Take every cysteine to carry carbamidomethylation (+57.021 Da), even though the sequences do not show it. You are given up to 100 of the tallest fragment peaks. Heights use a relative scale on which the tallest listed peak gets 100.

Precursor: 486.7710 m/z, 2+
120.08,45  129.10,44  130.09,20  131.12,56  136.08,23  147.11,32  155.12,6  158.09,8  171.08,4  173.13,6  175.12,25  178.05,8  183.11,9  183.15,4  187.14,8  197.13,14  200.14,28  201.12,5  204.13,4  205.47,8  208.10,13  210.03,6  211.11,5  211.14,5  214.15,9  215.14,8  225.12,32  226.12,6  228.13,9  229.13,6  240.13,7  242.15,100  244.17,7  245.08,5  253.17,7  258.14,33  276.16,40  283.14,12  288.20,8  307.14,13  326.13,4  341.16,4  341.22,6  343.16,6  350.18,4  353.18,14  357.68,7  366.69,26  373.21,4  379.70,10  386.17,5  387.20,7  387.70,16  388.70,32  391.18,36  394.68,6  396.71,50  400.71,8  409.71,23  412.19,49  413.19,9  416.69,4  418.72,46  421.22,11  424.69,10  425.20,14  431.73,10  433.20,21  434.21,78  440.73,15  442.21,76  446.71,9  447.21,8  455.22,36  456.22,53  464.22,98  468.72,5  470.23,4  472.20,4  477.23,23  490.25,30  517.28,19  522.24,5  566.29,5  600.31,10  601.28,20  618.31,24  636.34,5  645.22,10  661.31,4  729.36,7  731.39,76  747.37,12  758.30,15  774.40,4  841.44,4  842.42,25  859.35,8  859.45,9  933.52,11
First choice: LQIQVDEK
Confidence: 99%
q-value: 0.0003
Source protein: Iron-sulfur cluster assembly enzyme ISCU (ISCU, Q9H1K1)
Residues: 75-82
Taxon: Homo sapiens
Observed mass: 971.527 Da
Fragment assignments: 129.10 [y1-H2O+]; 130.09 [y1-NH3+]; 147.11 [y1+]; 214.15 [a2+]; 225.12 [b2-NH3+]; 242.15 [b2+]; 258.14 [y2-H2O+]; 276.16 [y2+]; 341.22 [internal IQV]; 343.16 [internal QVD]; 357.68 [y6-NH3++]; 391.18 [y3+]; 421.22 [y7-H2O++]; 472.20 [internal QVDE]; 490.25 [y4+]; 601.28 [y5-NH3+]; 618.31 [y5+]; 731.39 [y6+]; 841.44 [y7-H2O+]; 842.42 [y7-NH3+]; 859.45 [y7+]

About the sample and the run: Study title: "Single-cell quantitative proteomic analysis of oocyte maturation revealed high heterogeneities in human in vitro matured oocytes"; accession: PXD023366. Derived from Homo sapiens. Experimental condition: material: oocyte (single cell); time: metaphase II; treatment: in vitro maturation. The proteins had been digested by trypsin. Instrument and fragmentation method: Q Exactive HF, HCD.